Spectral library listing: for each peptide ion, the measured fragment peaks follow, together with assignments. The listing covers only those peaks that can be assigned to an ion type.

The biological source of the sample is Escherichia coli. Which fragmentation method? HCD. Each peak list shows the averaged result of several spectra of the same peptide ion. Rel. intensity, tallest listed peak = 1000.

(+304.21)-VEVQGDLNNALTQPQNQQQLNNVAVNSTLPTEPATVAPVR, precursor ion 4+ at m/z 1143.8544
> 1137.6335|1000 = y11
> 810.4890|396 = y8
> 404.2802|208 = b1
> 932.5026|184 = b6
> 760.4533|160 = b4
> 632.3932|155 = b3
> 442.2801|137 = y4
> 1344.7115|133 = b10
> 1686.9056|126 = b13
> 371.2421|125 = y3
> 1250.7158|100 = y12
> 1045.5870|93 = b7
> 1457.7935|91 = b11
> 1553.8416|87 = y15 isotope
> 468.2219|84 = int QPQN
> 596.2819|83 = int PQNQQ
> 1273.6736|82 = b9
> 1159.6328|81 = b8
> 175.1200|80 = y1
> 1552.8374|80 = y15
> 310.1413|80 = int PTE-H2O
> 569.3210|74 = y11(2+)
> 226.1196|72 = int QP
> 181.0981|72 = int PT-H2O
> 724.3393|71 = int PQNQQQ
> 171.1136|68 = int VA
> 328.1537|65 = int PTE
> 101.0718|63 = imm. Q
> 340.1636|60 = int PQN
> 1351.7631|60 = y13
> 1558.8444|56 = b12
> 1669.8884|56 = b13-NH3
> 285.1559|52 = int VQG
> 229.0945|50 = int NN
> 1722.9469|49 = y17
> 1438.7935|48 = y14
> 1540.8217|46 = b12-H2O
> 1040.5709|42 = y10
> 305.2108|42 = cleaved tag
> 214.1198|42 = int NV
> 199.1088|42 = int PT
> 202.0831|41 = int NS
> 642.3956|39 = y6
> 230.1151|38 = int TQ
Estimated probability: 99%

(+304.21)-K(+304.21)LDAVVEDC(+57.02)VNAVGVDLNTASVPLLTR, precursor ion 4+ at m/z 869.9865
> 599.3939|1000 = y5
> 568.3715|809 = b5(2+)
> 819.9582|785 = b9(2+)
> 739.9416|776 = b8(2+)
> 926.5161|616 = b11(2+)
> 785.4966|604 = y7
> 962.0325|541 = b12(2+)
> 856.5342|522 = y8
> 617.9061|509 = b6(2+)
> 1071.6277|468 = y10
> 175.1206|464 = y1
> 483.3177|417 = b3(2+)
> 682.4293|361 = b7(2+)
> 518.8367|345 = b4(2+)
> 957.5837|310 = y9
> 305.2124|308 = cleaved tag
> 1299.7395|261 = y12
> 133.0443|255 = imm. C(cam)
> 216.0996|251 = int NT
> 201.1255|240 = int LD-CO
> 211.1460|236 = int PL
> 157.0985|235 = int VG
> 129.1035|215 = int VG-CO
> 272.1266|214 = int GVD
> 1455.8308|213 = y14
> 183.1507|199 = int PL-CO
> 102.0563|188 = imm. E
> 229.1196|177 = int LD
> 158.0939|172 = y1-NH3
> 1184.6968|170 = y11
> 698.4631|167 = y6
> 186.0892|160 = int NA
> 228.1364|148 = int LN
> 171.1144|146 = int AV
Estimated probability: 99%

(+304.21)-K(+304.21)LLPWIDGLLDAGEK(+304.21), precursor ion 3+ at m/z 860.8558
> 482.3464|1000 = b3(2+)
> 425.8037|651 = b2(2+)
> 451.3196|522 = y1
> 369.2614|494 = b1(2+)
> 963.6859|429 = b3
> 708.4223|344 = y4
> 766.4813|343 = b8(2+)
> 623.9142|338 = b5(2+)
> 637.3863|300 = y3
> 305.2123|276 = cleaved tag
> 284.1425|273 = int PW
> 737.5154|222 = b1
> 936.5375|219 = y6
> 850.5999|211 = b2
> 737.9701|201 = b7(2+)
> 256.1471|179 = int PW-CO
> 1106.6451|159 = y8
> 1221.6703|154 = y9
> 530.8732|131 = b4(2+)
> 680.4559|122 = b6(2+)
> 159.0931|120 = imm. W
> 823.0253|109 = b9(2+)
> 512.2549|106 = int PWID
> 1617.8932|106 = y12
> 580.3647|89 = y2
> 286.1421|81 = int IDG
> 397.2269|76 = int LPW
Estimated probability: 99%

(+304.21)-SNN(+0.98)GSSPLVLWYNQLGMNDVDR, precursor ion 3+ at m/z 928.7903
> 159.0933|1000 = imm. W
> 175.1208|667 = y1
> 806.3548|489 = y7
> 1062.5466|472 = b8
> 183.1511|340 = int PL-CO
> 136.0771|316 = imm. Y
> 621.3185|307 = b3
> 852.4046|295 = b6
> 211.1461|258 = int PL
> 834.3928|246 = b6-H2O
> 919.4381|244 = y8
> 1274.7028|235 = b10
> 1324.6072|234 = y11
> 389.2180|227 = y3
> 101.0723|169 = imm. Q
> 305.2128|158 = cleaved tag
> 1510.6924|119 = y12
> 577.2791|112 = int LWYN
> 506.2914|110 = b2
> 618.2929|103 = y5
> 1034.5505|100 = a8
> 290.1487|95 = y2
> 243.1110|93 = int NQ
> 300.1749|88 = int LW
> 1047.4996|84 = y9
> 158.0941|84 = y1-NH3
> 104.0542|81 = imm. M
> 749.3282|81 = y6
> 463.2357|78 = int LWY
Estimated probability: 98%